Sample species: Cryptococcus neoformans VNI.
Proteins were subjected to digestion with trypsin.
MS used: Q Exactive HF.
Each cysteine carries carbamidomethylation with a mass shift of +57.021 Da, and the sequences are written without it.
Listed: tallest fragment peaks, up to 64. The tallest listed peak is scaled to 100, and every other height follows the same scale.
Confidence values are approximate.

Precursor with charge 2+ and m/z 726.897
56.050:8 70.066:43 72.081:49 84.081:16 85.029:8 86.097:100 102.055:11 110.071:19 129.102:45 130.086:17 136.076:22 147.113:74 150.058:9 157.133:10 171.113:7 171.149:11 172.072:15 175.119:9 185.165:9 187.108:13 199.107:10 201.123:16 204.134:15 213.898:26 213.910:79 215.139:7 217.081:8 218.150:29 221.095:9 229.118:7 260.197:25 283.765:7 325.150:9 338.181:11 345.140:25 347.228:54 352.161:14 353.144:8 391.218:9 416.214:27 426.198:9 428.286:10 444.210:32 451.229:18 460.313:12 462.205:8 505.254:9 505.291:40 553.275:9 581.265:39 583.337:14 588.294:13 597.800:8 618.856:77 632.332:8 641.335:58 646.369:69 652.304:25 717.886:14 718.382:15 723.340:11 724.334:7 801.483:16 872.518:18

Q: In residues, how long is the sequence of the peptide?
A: The peptide has 15 residues.

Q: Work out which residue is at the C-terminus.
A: Lysine, symbol K.

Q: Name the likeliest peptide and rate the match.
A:
1. TDAGVHAAGNVISIK - 0.99

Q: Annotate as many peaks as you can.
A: Imm-V = 72.08, Imm-K-NH3 = 84.08, Imm-L/I = 86.10, Imm-H = 110.07, y1-H2O = 129.10, y1-NH3 = 130.09, y1 = 147.11, GN internal = 172.07, IS internal = 201.12, b2 = 217.08, y2 = 260.20, b4 = 345.14, y3 = 347.23, a5 = 416.21, b5-H2O = 426.20, b5 = 444.21, y4 = 460.31, y10^2+ = 505.29, a6 = 553.28, b6 = 581.27, y12^2+ = 583.34, b13-H2O^2+ = 588.29, y13^2+ = 618.86, b7 = 652.30, precursor-H2O^2+ = 717.89, precursor-NH3^2+ = 718.38, b8 = 723.34, y8 = 801.48, y9 = 872.52

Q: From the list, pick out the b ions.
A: b2, b4, b5, b6, b7 and b8.

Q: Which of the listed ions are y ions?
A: y1, y2, y3, y4, y8, y9, y10, y12 and y13.